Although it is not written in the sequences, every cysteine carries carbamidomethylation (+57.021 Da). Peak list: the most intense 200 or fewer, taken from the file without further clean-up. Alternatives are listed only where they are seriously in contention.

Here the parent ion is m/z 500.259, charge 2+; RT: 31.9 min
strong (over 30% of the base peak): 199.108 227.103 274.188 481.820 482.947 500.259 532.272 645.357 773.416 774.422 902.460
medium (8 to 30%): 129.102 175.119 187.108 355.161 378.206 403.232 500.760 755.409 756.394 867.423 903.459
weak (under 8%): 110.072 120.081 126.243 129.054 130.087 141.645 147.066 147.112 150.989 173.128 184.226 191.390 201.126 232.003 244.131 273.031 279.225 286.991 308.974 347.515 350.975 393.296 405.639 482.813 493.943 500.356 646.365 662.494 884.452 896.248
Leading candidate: PEQLEEVR
Estimated probability: 99%
Molecular formula: C42H70N12O16
Calculated mass: 998.5033 Da
Matched intensity: 74%
Organism: Homo sapiens
Peak assignments: 175.12 -> y1+ | 274.19 -> y2+ | 403.23 -> y3+ | 532.27 -> y4+ | 645.36 -> y5+ | 773.42 -> y6+ | 902.46 -> y7+ | 227.10 -> b2+ | 355.16 -> b3+ | 755.41 -> y6-H2O+ | 756.39 -> y6-NH3+ | 378.21 -> y6-H2O++ | 884.45 -> y7-H2O+ | 199.11 -> a2+ | 500.26 -> precursor++ | 500.76 -> precursor++ iso1 | 646.37 -> y5+ iso1 | 774.42 -> y6+ iso1 | 903.46 -> y7+ iso1

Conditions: Species: Homo sapiens. Dissociation method: HCD.